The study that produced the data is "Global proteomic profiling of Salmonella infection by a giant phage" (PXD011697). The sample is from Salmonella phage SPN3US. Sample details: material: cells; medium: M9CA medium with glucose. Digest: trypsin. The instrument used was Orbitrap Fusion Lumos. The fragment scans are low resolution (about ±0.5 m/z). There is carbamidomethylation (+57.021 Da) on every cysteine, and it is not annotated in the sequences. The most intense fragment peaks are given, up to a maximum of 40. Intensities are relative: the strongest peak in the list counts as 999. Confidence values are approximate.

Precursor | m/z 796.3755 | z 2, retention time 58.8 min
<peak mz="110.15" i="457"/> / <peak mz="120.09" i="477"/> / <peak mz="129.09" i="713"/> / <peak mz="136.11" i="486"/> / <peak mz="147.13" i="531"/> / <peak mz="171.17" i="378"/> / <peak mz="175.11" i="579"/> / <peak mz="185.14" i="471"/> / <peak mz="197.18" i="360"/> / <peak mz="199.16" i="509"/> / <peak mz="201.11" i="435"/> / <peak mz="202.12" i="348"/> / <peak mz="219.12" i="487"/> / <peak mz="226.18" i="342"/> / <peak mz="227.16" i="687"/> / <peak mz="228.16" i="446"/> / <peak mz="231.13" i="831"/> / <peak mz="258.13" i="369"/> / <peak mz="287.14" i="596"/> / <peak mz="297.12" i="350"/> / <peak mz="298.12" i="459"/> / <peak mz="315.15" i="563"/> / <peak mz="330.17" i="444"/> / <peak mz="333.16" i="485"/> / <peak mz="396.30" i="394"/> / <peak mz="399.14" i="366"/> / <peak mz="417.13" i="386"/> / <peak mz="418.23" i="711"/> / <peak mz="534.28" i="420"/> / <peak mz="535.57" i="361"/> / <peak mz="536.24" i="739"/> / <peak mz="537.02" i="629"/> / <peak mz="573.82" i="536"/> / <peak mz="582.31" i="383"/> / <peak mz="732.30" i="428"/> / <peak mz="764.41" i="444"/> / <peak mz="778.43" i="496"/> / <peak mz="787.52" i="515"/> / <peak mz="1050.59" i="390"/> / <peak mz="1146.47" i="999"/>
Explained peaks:
mz,ion
147.13,y1 +K
534.28,y5
1146.47,y10
573.82,y10 2+
219.12,b2 +MS
333.16,b4 +GG
129.09,y1-H2O
201.11,b2-H2O
315.15,b4-H2O
787.52,p-H2O 2+
Proposed peptide: MSGGLPEAWESATQK
Est. probability: 90%
Other contenders: -
Modified residues: none
Molecular formula: C68H106N18O24S
Calculated mass: 1590.7348 Da
Precursor error: +1.0 ppm
Intensity explained: 28%
Backbone bonds with an ion: 5 of 14
Stretches of unproven order: M1-S2, P6-E10, S11-Q14